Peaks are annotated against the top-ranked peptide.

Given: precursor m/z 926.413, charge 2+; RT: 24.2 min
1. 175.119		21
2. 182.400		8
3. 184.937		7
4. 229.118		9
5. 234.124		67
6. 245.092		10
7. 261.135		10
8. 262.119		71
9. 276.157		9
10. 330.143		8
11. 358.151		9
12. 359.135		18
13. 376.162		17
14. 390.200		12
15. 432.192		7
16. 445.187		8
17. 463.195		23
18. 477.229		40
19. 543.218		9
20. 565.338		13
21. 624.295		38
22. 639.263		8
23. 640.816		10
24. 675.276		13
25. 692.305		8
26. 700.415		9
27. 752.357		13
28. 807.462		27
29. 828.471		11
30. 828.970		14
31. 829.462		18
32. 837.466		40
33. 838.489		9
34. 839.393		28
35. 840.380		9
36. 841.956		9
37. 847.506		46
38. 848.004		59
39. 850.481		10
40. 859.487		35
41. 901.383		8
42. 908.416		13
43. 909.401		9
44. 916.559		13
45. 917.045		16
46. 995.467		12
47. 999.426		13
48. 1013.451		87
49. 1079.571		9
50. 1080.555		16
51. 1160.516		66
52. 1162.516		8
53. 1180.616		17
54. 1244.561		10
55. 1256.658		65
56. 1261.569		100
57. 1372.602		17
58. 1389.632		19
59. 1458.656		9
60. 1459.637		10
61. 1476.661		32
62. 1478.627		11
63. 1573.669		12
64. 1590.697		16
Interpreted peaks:
234.124  a2
245.092  b2-NH3
262.119  b2
276.157  y2
330.143  NSQ internal
358.151  b3-H2O
359.135  b3-NH3
376.162  b3
390.200  y3
445.187  b4-H2O
463.195  b4
477.229  y4
624.295  y5
675.276  b6-NH3
692.305  b6
752.357  y6
839.393  y7
908.416  y8-H2O
909.401  y8-NH3
1013.451  b9
1160.516  y10
1244.561  y11-NH3
1261.569  y11
1372.602  y12-NH3
1389.632  y12
1458.656  y13-H2O
1459.637  y13-NH3
1476.661  y13
1573.669  y14-NH3
1590.697  y14
Call: NFNSQTFSSSQFSNEK (99%)
Formula: C79H114N22O30; Share of listed intensity explained: 57%; Cleavages seen: 11 of 15; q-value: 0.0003; Observed mass: 1850.811 Da; Residues the ladder does not order: N1-F2, F7-S9, E15-K16

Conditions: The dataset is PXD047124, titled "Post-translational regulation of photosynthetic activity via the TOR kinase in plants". The material is from Nicotiana benthamiana. Recorded for this sample: material: leaf. Digestion enzyme: trypsin. The instrument in this experiment was Q Exactive; ions were fragmented by HCD.